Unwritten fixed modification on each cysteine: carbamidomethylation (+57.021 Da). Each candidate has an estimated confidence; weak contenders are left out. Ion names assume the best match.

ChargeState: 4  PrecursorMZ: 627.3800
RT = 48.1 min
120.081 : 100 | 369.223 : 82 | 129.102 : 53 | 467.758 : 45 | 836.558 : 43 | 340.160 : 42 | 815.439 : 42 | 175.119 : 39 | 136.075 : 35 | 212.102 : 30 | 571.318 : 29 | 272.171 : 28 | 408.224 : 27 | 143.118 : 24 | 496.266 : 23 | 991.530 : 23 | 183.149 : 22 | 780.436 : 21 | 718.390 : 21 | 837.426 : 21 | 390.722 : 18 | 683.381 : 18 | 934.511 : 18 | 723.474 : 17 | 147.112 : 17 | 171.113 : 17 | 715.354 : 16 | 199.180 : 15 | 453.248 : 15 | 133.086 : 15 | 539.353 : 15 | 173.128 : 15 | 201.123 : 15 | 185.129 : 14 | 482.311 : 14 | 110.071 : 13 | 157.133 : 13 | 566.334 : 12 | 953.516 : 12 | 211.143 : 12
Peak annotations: a2 (157.133), y1 (175.119), b2 (185.129), int. GPG (212.102), y2 (272.171), int. PNQ (340.160), y3 (369.223), y7^2 (390.722), int. IPNQ (453.248), y9^2 (467.758), y4 (482.311), y10^2 (496.266), y6 (683.381), b7 (723.474), y7 (780.436), b8 (836.558), y9 (934.511), y10 (991.530)
Best hit: ALLKPLSIPNQLLLGPGPSNLPPR picked at isotope +1
Estimated probability: 90%
Monoisotopic mass: 2504.4843 Da
Matched intensity: 48%
From protein: Alanine--glyoxylate aminotransferase (AGXT, P21549)
Organism: Homo sapiens
Measured neutral mass: 2505.491 Da (M+1 peak)
Order taken from the database: A1-L2, L3-S7, P9-L14, P16-G17, S19-N20

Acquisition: Biological source: Homo sapiens. The study asks how cell context and receptor type shape phosphorylation dynamics of the MEK/ERK module after hepatocyte growth factor or interleukin-6 stimulation. Primary hepatocytes are compared with the HaCaT cell line, combining quantitative mass spectrometry of ERK phospho-forms with dynamic modelling. The approach is also applied to human hepatocellular carcinoma samples. Protease used: trypsin. Acquired with HCD fragmentation.